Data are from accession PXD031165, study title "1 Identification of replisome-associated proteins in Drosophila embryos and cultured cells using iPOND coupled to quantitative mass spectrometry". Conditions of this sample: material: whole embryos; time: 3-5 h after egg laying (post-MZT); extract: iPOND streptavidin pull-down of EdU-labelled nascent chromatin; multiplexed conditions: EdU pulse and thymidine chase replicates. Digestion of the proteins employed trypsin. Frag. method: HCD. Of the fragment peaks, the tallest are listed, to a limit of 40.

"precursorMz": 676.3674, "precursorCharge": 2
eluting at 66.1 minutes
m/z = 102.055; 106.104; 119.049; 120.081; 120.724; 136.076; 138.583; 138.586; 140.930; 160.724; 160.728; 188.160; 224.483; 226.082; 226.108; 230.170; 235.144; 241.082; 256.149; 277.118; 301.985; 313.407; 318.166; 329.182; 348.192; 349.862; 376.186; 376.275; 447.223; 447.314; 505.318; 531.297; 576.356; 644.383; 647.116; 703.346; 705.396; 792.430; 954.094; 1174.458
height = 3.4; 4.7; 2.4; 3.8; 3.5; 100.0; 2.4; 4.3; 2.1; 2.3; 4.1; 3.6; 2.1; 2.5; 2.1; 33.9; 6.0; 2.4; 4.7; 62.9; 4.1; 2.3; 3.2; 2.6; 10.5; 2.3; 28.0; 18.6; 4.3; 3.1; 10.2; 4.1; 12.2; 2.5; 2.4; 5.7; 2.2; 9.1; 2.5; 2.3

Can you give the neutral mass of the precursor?
1350.720 Da, calculated as (m/z − 1.00728) × 2.

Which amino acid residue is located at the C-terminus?
It is lysine (K).

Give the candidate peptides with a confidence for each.
* (ac)-AYVALSEAEK(tmt) | 99%

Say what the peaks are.
376.28 = y1+, 505.32 = y2+, 576.36 = y3+, 705.40 = y4+, 792.43 = y5+, 277.12 = b2+, 376.19 = b3+, 447.22 = b4+, 348.19 = a3+, 102.06 = immonium E, 136.08 = immonium Y, 230.17 = intact tag